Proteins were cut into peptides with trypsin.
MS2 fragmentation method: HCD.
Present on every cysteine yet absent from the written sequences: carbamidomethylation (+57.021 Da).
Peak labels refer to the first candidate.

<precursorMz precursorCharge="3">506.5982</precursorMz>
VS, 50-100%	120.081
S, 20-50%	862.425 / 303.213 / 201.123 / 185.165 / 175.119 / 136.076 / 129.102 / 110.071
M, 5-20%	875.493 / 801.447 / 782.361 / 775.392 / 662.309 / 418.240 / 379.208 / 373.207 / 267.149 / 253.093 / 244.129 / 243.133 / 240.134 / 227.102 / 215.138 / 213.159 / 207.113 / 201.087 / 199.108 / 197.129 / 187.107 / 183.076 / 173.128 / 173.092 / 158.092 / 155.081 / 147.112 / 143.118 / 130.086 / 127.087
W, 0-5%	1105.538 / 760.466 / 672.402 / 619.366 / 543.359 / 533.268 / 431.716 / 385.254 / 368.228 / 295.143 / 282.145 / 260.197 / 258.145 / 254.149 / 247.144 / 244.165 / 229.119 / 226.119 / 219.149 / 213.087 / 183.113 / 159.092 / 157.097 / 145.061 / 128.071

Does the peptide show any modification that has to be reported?
None.

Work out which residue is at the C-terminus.
R, that is, arginine.

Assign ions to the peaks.
175.119 -> y1, 303.213 -> y2, 418.240 -> y3, 533.268 -> y4, 662.309 -> y5, 775.392 -> y6, 862.425 -> y7, 431.716 -> y7(2+), 1105.538 -> y10, 201.087 -> b2, 158.092 -> y1-NH3, 183.076 -> b2-H2O, 282.145 -> b3-H2O, 173.092 -> a2, 226.119 -> internal-SGV-H2O, 240.134 -> internal-LSG-H2O, 244.129 -> internal-SGV, 258.145 -> internal-LSG

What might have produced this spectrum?
EAVLSGVSLEDDKR (firm)

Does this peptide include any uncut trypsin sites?
Missed cleavage count: 1; located after K13.

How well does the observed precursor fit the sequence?
The error is -0.3 ppm, given a calculated m/z of 506.5984.

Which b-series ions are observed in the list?
b2.